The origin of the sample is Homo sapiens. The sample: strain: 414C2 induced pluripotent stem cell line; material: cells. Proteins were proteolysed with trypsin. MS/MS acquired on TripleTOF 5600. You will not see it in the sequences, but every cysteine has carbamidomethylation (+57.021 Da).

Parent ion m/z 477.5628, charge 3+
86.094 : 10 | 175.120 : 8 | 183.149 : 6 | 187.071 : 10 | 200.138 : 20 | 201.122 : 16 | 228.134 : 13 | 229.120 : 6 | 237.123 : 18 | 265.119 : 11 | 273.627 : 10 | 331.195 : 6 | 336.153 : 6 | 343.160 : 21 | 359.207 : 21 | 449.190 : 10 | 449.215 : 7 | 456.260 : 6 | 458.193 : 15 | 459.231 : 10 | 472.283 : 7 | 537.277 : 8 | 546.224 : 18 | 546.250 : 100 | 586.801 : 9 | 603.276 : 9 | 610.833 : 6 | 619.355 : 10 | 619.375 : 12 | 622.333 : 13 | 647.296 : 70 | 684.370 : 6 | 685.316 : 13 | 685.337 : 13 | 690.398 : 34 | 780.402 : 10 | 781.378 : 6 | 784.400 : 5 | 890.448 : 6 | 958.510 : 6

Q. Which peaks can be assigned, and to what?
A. {"175.12": "y1 +R", "449.19": "y3 +NC", "546.25": "y4 +P", "273.63": "y4^2", "647.30": "y5 +T", "228.13": "b2 +NI", "343.16": "b3 +D", "685.32": "b6 +IND", "200.14": "a2", "201.12": "internal-VT", "229.12": "internal-ID"}

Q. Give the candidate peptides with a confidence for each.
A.
1) NIDINDVTPNCR, probability 99%